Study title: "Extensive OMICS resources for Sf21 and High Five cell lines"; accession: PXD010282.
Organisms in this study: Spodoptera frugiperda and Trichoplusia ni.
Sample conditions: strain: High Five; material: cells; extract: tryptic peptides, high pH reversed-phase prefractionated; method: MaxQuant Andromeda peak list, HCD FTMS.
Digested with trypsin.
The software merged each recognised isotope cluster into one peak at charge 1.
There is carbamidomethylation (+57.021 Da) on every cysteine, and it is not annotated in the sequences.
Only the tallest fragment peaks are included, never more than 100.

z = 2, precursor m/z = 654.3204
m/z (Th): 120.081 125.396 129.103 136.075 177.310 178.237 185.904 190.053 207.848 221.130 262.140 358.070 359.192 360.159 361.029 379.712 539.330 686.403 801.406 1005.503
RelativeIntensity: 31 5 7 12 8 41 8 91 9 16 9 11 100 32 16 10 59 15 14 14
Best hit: [+42.0106]-M[+15.9949]LGFSNAGIPDK
Est. probability: 99%
Formula: C57H90N14O19S
Share of listed intensity explained: 59%
Backbone bonds with an ion: 6 of 11
Neutral mass: 1306.626 Da
Stretches of unproven order: S5-I9, D11-K12
Identified fragments:
120.081 → imm(F)
129.103 → y1-H2O
190.053 → b1
262.140 → y2
359.192 → y3
360.159 → b3
801.406 → y8
1005.503 → y10